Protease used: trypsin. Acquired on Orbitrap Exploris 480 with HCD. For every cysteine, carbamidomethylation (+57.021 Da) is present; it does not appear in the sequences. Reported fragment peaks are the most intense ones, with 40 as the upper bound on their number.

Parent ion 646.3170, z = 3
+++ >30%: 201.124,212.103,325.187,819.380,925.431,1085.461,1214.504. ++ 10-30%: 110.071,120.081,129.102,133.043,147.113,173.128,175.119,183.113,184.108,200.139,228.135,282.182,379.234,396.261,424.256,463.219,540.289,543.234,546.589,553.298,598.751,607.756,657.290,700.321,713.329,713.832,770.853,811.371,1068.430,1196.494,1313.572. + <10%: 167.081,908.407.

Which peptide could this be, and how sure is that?
LSVPNLVECPQCHQQK [99%]

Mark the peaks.
y1+ = 147.113; y4+ = 540.289; y5+ = 700.321; y7+ = 925.431; y7++ = 463.219; y8+ = 1085.461; y8++ = 543.234; y9+ = 1214.504; y9++ = 607.756; y10+ = 1313.572; y10++ = 657.290; y11++ = 713.832; y12++ = 770.853; y13++ = 819.380; y13+++ = 546.589; b2+ = 201.124; y1-H2O+ = 129.102; y7-NH3+ = 908.407; y8-NH3+ = 1068.430; y9-H2O+ = 1196.494; y9-H2O++ = 598.751; b2-H2O+ = 183.113; b3-H2O+ = 282.182; b4-H2O+ = 379.234; a2+ = 173.128; PN-CO internal = 184.108; NL-CO internal = 200.139; PN internal = 212.103; NL internal = 228.135; PNL internal = 325.187; VPNL internal = 424.256; PNLVE internal = 553.298; PNLVEC internal = 713.329; Imm-H = 110.071; Imm-C(cam) = 133.043